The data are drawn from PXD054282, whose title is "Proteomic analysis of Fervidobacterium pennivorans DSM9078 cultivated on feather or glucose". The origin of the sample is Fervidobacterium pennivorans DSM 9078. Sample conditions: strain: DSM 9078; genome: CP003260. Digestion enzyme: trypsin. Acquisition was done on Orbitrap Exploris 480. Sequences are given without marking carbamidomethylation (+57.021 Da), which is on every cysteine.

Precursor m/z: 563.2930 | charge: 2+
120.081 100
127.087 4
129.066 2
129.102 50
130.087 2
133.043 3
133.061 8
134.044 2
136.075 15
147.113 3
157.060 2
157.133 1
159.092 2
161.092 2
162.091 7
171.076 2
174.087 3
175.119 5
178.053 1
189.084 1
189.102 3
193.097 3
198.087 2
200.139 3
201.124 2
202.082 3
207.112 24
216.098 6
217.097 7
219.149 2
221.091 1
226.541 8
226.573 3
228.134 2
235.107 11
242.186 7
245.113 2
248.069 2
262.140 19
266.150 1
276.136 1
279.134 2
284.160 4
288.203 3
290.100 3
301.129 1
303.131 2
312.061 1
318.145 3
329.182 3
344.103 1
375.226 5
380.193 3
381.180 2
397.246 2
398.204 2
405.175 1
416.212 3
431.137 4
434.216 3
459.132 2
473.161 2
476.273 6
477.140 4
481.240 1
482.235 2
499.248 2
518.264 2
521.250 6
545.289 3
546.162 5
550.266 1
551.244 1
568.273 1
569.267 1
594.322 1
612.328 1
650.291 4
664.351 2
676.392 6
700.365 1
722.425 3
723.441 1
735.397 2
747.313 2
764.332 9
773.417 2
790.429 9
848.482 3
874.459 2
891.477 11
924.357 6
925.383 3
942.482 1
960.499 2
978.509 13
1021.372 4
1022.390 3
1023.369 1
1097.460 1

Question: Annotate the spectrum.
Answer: imm F (120.08) | y1 (134.04) | int(TN-H2O) (198.09) | int(NL-CO) (200.14) | int(LS) (201.12) | a2 (207.11) | int(TN) (216.10) | b2-H2O (217.10) | int(NL) (228.13) | b2 (235.11) | int(LK) (242.19) | y2-NH3 (245.11) | y2 (262.14) | int(STN) (303.13) | b3-H2O (318.15) | int(TNL) (329.18) | y3 (375.23) | int(STNL) (416.21) | y4 (476.27) | y9-NH3++ (481.24) | y5-H2O (545.29) | y6 (676.39) | y7 (790.43) | y8-NH3 (874.46) | y8 (891.48) | y9-H2O (960.50) | y9 (978.51)

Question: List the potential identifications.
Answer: FSTNLSTLKD (prob. 0.99)

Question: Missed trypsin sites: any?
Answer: 1, after K9.

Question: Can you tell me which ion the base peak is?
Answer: m/z 120.081 is identified as imm F, representing the immonium ion of phenylalanine.

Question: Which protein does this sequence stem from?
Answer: Fervidolysin (fls, Q93LQ6), residues 590 to 599.